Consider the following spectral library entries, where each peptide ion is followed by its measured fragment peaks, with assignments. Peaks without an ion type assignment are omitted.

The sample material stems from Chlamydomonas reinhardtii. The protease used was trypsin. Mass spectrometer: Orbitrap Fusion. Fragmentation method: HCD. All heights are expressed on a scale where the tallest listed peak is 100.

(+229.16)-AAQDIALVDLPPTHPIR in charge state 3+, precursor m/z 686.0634
- 157.133; 2 internal IA-CO
- 175.118; 3 y1
- 185.129; 2 internal IA
- 185.165; 2 internal LV-CO
- 213.160; 2 internal LV
- 215.103; 1 internal VD
- 230.170; 3 whole tag
- 328.186; 7 internal LVD
- 360.710; 5 y6++
- 372.243; 2 b2
- 385.256; 6 y3
- 399.225; 2 internal ALVD
- 400.229; 21 y7-H2O++
- 409.238; 37 y7++
- 433.219; 3 internal PPTH
- 465.781; 2 y8++
- 500.305; 3 b3
- 522.315; 3 y4
- 615.331; 48 b4
- 623.362; 3 y5
- 703.384; 1 y6-NH3
- 720.416; 26 y6
- 728.415; 24 b5
- 799.453; 81 b6
- 817.469; 100 y7
- 884.540; 2 a7
- 912.537; 30 b7
- 930.555; 17 y8
- 1011.612; 5 b8
- 1045.579; 26 y9
- 1126.631; 32 b9
- 1144.652; 13 y10
- 1239.716; 5 b10
- 1328.766; 2 y12
ID confidence: almost certain

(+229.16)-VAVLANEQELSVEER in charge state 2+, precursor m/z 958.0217
- 158.092; 4 y1-NH3
- 175.119; 35 y1
- 230.170; 69 whole tag
- 287.135; 4 y2-NH3
- 301.244; 42 a1
- 304.162; 42 y2
- 329.239; 79 b1
- 372.281; 10 a2
- 400.276; 80 b2
- 416.178; 4 y3-NH3
- 433.205; 8 y3
- 471.348; 17 a3
- 499.345; 100 b3
- 532.272; 5 y4
- 584.433; 7 a4
- 612.429; 74 b4
- 619.307; 15 y5
- 683.467; 43 b5
- 732.392; 30 y6
- 797.513; 21 b6
- 861.433; 10 y7
- 926.553; 30 b7
- 949.019; 35 precursor-H2O++
- 949.511; 69 precursor-NH3++
- 972.468; 5 y8-NH3
- 989.488; 34 y8
- 1054.619; 17 b8
- 1100.525; 4 y9-H2O
- 1118.533; 17 y9
- 1183.654; 35 b9
- 1215.546; 8 y10-NH3
- 1232.577; 49 y10
- 1296.732; 17 b10
- 1303.614; 85 y11
- 1365.750; 4 b11-H2O
- 1416.696; 77 y12
- 1464.827; 7 b12-H2O
- 1482.851; 4 b12
- 1515.768; 28 y13
- 1586.805; 47 y14
- 1611.878; 7 b13
ID confidence: almost certain